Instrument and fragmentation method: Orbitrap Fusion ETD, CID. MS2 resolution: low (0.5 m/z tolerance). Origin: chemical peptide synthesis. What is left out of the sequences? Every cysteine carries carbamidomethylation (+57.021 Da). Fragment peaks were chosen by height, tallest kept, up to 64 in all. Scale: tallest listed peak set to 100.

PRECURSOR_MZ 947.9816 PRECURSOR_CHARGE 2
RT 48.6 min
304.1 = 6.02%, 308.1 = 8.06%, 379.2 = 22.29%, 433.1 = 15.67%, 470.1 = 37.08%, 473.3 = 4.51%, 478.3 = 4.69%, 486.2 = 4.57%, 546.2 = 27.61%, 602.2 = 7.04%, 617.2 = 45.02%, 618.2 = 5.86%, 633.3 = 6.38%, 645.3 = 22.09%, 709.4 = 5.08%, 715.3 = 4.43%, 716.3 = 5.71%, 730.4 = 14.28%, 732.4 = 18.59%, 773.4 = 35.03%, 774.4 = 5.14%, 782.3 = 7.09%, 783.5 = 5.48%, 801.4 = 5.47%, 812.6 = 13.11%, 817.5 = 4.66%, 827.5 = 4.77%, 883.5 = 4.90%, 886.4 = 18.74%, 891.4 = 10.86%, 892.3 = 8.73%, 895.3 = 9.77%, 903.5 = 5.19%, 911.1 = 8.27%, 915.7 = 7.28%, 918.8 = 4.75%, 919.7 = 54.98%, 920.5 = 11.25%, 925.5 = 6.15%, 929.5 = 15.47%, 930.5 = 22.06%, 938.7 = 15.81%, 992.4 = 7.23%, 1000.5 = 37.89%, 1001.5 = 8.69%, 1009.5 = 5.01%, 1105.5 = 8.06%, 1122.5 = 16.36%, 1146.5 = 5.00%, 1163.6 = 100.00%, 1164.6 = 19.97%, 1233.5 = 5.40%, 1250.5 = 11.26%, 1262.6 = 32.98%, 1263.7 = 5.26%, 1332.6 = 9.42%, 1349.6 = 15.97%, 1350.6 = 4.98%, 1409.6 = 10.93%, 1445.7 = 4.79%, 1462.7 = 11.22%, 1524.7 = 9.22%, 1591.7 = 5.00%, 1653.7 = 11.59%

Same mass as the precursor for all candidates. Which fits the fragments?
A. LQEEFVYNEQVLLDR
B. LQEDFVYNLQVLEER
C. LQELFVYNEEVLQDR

B; LQEDFVYNLQVLEER. How many b and y ions does each candidate match? 4 for A, 24 for B and 5 for C.

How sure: firm
Fragment assignments:
304.1  y2
433.1  y3
546.2  y4
645.3  y5
773.4  y6
886.4  y7
1000.5  y8
1163.6  y9
1262.6  y10
1409.6  y11
1524.7  y12
1653.7  y13
827.5  y13^2
891.4  y14^2
486.2  b4
633.3  b5
732.4  b6
895.3  b7
1009.5  b8
1122.5  b9
1250.5  b10
1349.6  b11
1462.7  b12
1591.7  b13
1146.5  y9-NH3
715.3  b6-NH3
992.4  b8-NH3
1105.5  b9-NH3
1233.5  b10-NH3
1332.6  b11-NH3
1445.7  b12-NH3
774.4  y6+i
1001.5  y8+i
1164.6  y9+i
1263.7  y10+i
1350.6  b11+i